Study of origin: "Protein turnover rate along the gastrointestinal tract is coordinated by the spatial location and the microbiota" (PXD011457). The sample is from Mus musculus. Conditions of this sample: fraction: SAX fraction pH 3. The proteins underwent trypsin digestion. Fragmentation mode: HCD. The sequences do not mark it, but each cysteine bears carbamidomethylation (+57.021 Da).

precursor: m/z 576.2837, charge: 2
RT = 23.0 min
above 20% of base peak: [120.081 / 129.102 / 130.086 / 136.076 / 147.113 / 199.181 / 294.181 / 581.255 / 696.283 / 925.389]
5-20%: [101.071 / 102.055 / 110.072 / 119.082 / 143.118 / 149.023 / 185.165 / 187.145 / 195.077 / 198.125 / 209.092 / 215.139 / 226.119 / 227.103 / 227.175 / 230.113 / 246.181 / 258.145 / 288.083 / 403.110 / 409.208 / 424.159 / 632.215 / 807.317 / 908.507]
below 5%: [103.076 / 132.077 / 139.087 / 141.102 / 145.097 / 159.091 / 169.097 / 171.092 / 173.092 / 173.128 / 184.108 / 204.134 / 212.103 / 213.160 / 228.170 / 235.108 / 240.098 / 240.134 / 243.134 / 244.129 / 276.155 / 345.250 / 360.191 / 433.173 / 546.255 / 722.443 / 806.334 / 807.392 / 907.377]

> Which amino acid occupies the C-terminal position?
Lysine, symbol K.

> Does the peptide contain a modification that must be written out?
Modified: yes (deamidation on N8).

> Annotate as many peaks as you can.
y_1 = 147.113, y_2 = 294.181, y_3 = 409.208, y_5 = 581.255, y_6 = 696.283, y_8 = 925.389, b_2 = 227.175, y_1-H2O = 129.102, y_1-NH3 = 130.086, y_7-H2O = 806.334, y_7-NH3 = 807.317, y_8-H2O = 907.377, a_2 = 199.181, internal IT-CO = 187.145, internal TQ-H2O = 212.103, internal IT = 215.139, internal TQ = 230.113, internal DGD = 288.083, internal DGDN[+0.9840] = 403.110, immonium Q = 101.071, immonium F = 120.081

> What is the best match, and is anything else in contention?
IITQDGDN[+0.9840]FK [99%]

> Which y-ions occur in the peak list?
y1, y2, y3, y5, y6 and y8.

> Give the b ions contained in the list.
b2.

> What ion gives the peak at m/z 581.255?
The ion observed at m/z 581.255 is y_5. It represents the last 5 residues (GDNFK), charge 1+.